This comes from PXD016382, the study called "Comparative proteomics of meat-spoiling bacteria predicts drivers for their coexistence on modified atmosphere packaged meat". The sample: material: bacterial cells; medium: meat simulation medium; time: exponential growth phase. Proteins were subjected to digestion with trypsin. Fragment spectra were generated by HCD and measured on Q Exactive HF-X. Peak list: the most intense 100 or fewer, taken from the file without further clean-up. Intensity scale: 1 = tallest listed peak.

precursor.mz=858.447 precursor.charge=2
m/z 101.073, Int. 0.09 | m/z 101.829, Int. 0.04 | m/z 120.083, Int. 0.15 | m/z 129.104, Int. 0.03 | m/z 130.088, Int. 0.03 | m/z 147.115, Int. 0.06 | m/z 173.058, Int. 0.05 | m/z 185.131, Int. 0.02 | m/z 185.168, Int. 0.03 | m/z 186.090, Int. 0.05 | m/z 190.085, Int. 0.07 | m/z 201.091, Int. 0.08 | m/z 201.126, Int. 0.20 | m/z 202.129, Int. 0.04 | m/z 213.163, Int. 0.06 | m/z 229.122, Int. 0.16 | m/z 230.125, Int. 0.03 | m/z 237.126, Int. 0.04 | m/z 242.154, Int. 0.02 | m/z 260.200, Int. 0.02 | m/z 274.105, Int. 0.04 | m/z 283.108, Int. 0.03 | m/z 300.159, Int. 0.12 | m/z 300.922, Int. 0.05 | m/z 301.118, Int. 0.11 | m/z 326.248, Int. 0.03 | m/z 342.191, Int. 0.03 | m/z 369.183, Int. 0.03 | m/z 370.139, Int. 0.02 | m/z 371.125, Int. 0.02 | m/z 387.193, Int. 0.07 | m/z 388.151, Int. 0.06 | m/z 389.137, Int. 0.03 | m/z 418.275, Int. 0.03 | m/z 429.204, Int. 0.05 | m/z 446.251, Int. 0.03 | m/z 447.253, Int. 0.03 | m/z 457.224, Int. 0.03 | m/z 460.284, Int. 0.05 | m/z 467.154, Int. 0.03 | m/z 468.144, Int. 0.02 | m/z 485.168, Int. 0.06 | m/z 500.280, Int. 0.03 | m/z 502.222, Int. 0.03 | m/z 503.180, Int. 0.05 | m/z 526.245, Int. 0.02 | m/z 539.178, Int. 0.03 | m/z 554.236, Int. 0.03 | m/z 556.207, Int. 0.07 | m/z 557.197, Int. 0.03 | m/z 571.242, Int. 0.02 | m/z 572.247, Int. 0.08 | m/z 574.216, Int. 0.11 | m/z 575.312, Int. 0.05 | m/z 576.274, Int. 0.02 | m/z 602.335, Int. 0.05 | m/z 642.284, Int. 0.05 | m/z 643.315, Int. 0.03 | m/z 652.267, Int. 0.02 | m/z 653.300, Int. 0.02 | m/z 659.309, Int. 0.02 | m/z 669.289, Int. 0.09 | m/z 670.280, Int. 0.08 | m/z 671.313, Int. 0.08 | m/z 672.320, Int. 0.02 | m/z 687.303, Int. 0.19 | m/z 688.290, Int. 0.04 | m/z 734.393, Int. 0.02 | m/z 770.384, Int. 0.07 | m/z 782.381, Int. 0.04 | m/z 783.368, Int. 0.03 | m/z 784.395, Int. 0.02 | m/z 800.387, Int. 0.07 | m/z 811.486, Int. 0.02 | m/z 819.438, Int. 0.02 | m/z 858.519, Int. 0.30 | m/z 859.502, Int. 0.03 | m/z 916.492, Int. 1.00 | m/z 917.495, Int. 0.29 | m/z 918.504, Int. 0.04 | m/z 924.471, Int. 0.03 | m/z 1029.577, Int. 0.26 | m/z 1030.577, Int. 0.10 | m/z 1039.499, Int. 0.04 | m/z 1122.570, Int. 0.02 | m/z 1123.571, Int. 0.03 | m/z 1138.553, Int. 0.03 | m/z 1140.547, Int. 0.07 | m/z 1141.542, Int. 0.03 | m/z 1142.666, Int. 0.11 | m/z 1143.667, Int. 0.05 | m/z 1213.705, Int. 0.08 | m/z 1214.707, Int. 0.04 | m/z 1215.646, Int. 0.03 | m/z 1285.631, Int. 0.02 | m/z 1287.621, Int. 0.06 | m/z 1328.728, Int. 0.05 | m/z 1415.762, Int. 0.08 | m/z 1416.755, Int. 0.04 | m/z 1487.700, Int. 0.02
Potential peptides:
1) DGQSDALIPMIDDVVK (90%)
Modifications: none
Calculated monoisotopic mass: 1714.8448 Da
Matched intensity: 68%
Bond coverage: 11 of 15
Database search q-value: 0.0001
Precursor neutral mass: 1714.879 Da
Peak identities: 147.115 -> y1 +K | 460.284 -> y4 +DVV | 575.312 -> y5 +D | 819.438 -> y7 +MI | 916.492 -> y8 +P | 1029.577 -> y9 +I | 1142.666 -> y10 +L | 1213.705 -> y11 +A | 1328.728 -> y12 +D | 1415.762 -> y13 +S | 173.058 -> b2 +DG | 301.118 -> b3 +Q | 388.151 -> b4 +S | 503.180 -> b5 +D | 574.216 -> b6 +A | 687.303 -> b7 +L | 800.387 -> b8 +I | 129.104 -> y1-18 | 130.088 -> y1-17 | 283.108 -> b3-18 | 370.139 -> b4-18 | 371.125 -> b4-17 | 485.168 -> b5-18 | 556.207 -> b6-18 | 669.289 -> b7-18 | 670.280 -> b7-17 | 782.381 -> b8-18 | 783.368 -> b8-17 | 659.309 -> a7 | 185.131 -> internal AL | 186.090 -> internal GQ | 201.126 -> internal ID-28 | 229.122 -> internal ID | 274.105 -> internal SDA | 300.159 -> internal DAL | 342.191 -> internal IPM | 387.193 -> internal SDAL | 429.204 -> internal DDVV | 572.247 -> internal PMIDD | 671.313 -> internal PMIDDV | 101.073 -> imm Q | 202.129 -> internal ID-28+i | 230.125 -> internal ID+i | 672.320 -> internal PMIDDV+i | 917.495 -> y8+i | 918.504 -> y8+2i | 1030.577 -> y9+i | 1143.667 -> y10+i | 1214.707 -> y11+i | 1416.755 -> y13+i